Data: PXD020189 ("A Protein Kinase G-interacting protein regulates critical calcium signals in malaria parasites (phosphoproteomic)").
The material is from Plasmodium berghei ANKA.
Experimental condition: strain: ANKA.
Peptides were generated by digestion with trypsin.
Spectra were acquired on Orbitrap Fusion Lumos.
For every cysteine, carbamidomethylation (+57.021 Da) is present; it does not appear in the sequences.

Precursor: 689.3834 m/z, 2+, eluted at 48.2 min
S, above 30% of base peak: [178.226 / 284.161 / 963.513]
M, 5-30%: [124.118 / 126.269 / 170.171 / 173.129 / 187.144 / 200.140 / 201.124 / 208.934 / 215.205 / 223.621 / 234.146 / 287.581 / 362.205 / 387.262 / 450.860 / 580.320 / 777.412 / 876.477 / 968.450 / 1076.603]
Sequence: LSTLSVTNSIQSK
ID confidence: 99%
Mods: none | Chemical formula: C58H104N16O22 | Calculated monoisotopic mass: 1376.7511 Da | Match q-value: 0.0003 | Observed mass: 1376.752 Da | Order not fixed by the main ion series: L1-S2, T7-I10, S12-K13
Peak assignments:
- 173.129: a2+
- 201.124: b2+
- 234.146: y2+
- 284.161: b3-H2O+
- 362.205: y3+
- 580.320: y11-H2O++
- 777.412: y7+
- 876.477: y8+
- 963.513: y9+
- 1076.603: y10+